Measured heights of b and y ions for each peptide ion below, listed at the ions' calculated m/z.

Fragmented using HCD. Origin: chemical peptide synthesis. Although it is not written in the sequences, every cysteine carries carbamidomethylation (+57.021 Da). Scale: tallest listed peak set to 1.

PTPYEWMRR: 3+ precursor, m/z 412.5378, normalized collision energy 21
199.108=0.110 b2+
324.674=0.010 y4++
470.727=0.020 y6++
519.253=1.000 y7++
569.777=0.160 y8++

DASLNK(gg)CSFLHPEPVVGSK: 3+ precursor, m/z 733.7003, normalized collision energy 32
147.113=0.210 y1+
187.071=0.400 b2+
234.145=0.120 y2+
274.103=0.380 b3+
291.166=0.330 y3+
387.187=0.040 b4+
390.235=0.220 y4+
406.729=0.100 y8++
475.259=0.110 y9++
501.230=0.030 b5+
586.356=0.490 y6+
648.851=0.090 y12++
715.398=0.060 y7+
728.866=0.240 y13++
812.451=1.000 y8+
849.935=0.190 y14++
906.957=0.220 y15++
949.510=0.220 y9+
963.499=0.060 y16++
1007.015=0.070 y17++
1209.663=0.050 y11+
1296.695=0.070 y12+
1456.725=0.070 y13+

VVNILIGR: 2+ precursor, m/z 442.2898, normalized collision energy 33
175.119=0.160 y1+
199.144=0.180 b2+
232.140=0.070 y2+
313.187=0.160 b3+
345.224=0.170 y3+
426.271=0.020 b4+
458.309=0.420 y4+
571.393=0.200 y5+
685.436=1.000 y6+
784.504=0.130 y7+

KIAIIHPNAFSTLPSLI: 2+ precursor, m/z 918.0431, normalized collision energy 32
132.102=0.030 y1+
242.186=0.030 b2+
245.186=0.330 y2+
313.223=0.030 b3+
332.218=0.070 y3+
426.307=0.030 b4+
429.271=1.000 y4+
479.795=0.080 b9++
539.392=0.080 b5+
542.355=0.080 y5+
553.329=0.140 b10++
596.846=0.070 b11++
647.369=0.150 b12++
676.450=0.410 b6+
703.911=0.130 b13++
752.438=0.060 b14++
795.954=0.060 b15++
958.583=0.060 b9+
1105.652=0.090 b10+
1192.684=0.040 b11+
1293.731=0.100 b12+
1406.815=0.340 b13+

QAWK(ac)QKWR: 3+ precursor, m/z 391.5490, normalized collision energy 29
175.119=0.240 y1+
200.103=0.020 b2+
245.150=0.050 y3++
309.180=0.020 y4++
361.198=0.490 y2+
394.232=1.000 y5++
487.272=0.510 y6++
489.293=0.380 y3+
522.791=0.130 y7++
617.352=0.440 y4+
787.457=0.220 y5+

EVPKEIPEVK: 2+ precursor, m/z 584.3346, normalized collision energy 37
147.113=0.340 y1+
229.118=0.100 b2+
246.181=0.580 y2+
326.171=0.200 b3+
375.224=0.030 y3+
421.753=0.170 y7++
454.266=0.050 b4+
470.279=0.770 y8++
472.277=1.000 y4+
519.813=0.020 y9++
583.309=0.040 b5+
585.361=0.200 y5+
696.393=0.140 b6+
714.403=0.390 y6+
793.445=0.130 b7+
842.498=0.220 y7+
922.488=0.020 b8+
939.551=0.260 y8+

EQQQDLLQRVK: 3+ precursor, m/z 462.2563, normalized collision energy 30
147.113=0.167 y1+
246.181=0.074 y2+
258.108=0.074 b2+
265.674=0.130 y4++
322.216=0.407 y5++
378.758=0.593 y6++
402.282=0.241 y3+
436.272=0.741 y7++
500.301=0.629 y8++
530.341=1.000 y4+
564.330=0.574 y9++
629.253=0.056 b5+
643.425=0.722 y5+
742.337=0.019 b6+
756.509=0.241 y6+
871.536=0.222 y7+

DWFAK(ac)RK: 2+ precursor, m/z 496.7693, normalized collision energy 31
147.113=0.020 y1+
272.682=0.020 y4++
302.114=0.400 b2+
303.214=0.040 y2+
346.216=0.340 y5++
439.256=0.310 y6++
449.182=0.040 b3+
473.319=0.130 y3+
544.357=0.560 y4+
691.425=1.000 y5+
846.426=0.020 b6+

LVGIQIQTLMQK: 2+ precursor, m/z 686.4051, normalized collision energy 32
147.113=0.280 y1+
213.160=0.780 b2+
270.181=1.000 b3+
275.171=0.200 y2+
383.265=0.090 b4+
406.212=0.450 y3+
495.276=0.070 y8++
511.324=0.100 b5+
519.296=0.250 y4+
620.344=0.440 y5+
629.863=0.140 y11++
748.402=0.530 y6+
861.486=0.660 y7+
989.545=0.730 y8+
1102.629=0.090 y9+
1159.650=0.940 y10+
1258.719=0.060 y11+

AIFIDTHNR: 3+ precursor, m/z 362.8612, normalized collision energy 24
175.119=0.030 y1+
185.128=0.150 b2+
213.614=0.040 y3++
264.138=0.110 y4++
289.162=0.070 y2+
321.651=0.170 y5++
378.193=0.260 y6++
426.221=0.110 y3+
451.728=0.500 y7++
508.270=0.020 y8++
527.268=0.260 y4+
642.295=1.000 y5+
755.379=0.120 y6+